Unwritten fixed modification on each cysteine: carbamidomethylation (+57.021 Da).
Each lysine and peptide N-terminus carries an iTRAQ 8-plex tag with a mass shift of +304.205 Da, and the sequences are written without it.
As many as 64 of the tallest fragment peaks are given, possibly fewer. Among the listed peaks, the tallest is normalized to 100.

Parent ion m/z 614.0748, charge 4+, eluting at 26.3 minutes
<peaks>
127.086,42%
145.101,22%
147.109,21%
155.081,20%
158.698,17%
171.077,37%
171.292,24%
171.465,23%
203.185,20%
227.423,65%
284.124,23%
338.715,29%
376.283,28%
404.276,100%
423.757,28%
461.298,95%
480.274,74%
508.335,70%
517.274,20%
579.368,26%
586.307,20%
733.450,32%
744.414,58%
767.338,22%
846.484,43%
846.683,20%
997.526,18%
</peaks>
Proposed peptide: VGP[Oxidation]P[Oxidation]GPSGNAGPP[Oxidation]GP[Oxidation]P[Oxidation]GPAGK
Match probability: 30%
Other possibilities: anything else, probability 70%
Neutral mass: 2452.270 Da
Ion assignments:
ion	m/z
b1	404.28
b2	461.30
y7(2+)	480.27
y2	508.34
b5	744.41
y6	846.48
int. GP-CO	127.09
y5	733.45
y4(2+)	338.72
a1	376.28
y6(2+)	423.76
y3	579.37
int. GP[Oxidation]P[Oxidation]	284.12
int. GP	155.08

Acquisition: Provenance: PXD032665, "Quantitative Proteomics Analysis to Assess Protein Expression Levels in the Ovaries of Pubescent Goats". The sample analysed here came from Capra hircus. The protease here was trypsin. The measurements were made on Q Exactive HF.